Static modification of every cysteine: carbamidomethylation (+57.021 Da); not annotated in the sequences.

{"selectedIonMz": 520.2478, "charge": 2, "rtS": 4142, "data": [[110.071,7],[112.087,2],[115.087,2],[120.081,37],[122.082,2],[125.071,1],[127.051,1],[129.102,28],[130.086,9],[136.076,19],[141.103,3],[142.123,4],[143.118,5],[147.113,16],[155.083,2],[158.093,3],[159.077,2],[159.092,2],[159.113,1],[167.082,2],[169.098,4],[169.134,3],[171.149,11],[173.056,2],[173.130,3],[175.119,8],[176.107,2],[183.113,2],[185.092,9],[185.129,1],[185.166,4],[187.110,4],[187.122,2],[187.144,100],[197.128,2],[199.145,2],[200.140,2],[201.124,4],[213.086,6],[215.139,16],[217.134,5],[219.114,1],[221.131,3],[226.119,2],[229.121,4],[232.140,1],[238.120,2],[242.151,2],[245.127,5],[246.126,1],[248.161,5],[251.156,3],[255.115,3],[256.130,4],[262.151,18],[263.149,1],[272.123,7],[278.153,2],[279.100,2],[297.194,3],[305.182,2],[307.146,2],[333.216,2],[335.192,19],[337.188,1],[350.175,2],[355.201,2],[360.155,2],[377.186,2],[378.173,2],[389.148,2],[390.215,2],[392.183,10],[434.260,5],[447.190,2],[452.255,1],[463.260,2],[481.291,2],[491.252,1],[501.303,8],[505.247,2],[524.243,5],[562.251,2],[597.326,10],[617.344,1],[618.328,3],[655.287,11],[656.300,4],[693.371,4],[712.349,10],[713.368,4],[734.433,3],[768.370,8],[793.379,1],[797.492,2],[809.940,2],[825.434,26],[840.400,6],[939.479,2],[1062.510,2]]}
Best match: GDVLMFDSR [99%]
Mods: none
Elemental formula: C44H70N12O15S
Precursor error: +0.6 ppm
Backbone bonds with an ion: 6 of 8
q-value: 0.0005
Protein match: Deoxygenase (Rmet_3627, Q1LH77)
Neutral mass: 1038.481 Da
Fragment matches: 175.119 y1, 262.151 y2, 524.243 y4, 655.287 y5, 768.370 y6, 173.056 b2, 272.123 b3, 158.093 y1-NH3, 245.127 y2-NH3, 360.155 y3-NH3, 112.087 Imm-R-NH3, 120.081 Imm-F
Probably co-isolated: TILDYVSTK, 2+, precursor 520.29. Ions: 147.113 y1, 215.139 b2, 248.161 y2, 335.192 y3, 434.260 y4, 597.326 y5, 712.349 y6, 825.434 y7

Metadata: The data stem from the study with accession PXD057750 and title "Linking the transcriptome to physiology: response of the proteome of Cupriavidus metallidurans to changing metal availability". This one is from Cupriavidus metallidurans CH34. Cupriavidus metallidurans CH34 and its plasmid-free derivative AE104 were challenged with a toxic metal mix or starved of metals with EDTA and compared with untreated controls. Label-free bottom-up proteomics measured the proteome changes after 3 hours (1.5 cell duplications), in soluble and membrane fractions. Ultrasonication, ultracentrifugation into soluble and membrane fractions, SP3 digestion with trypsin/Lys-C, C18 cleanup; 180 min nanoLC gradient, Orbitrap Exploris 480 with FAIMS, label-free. Recorded for this sample: medium: Tris-buffered mineral salt medium with sodium gluconate. Proteins were proteolysed with trypsin. Precursors were fragmented using HCD; instrument: Orbitrap Exploris 480.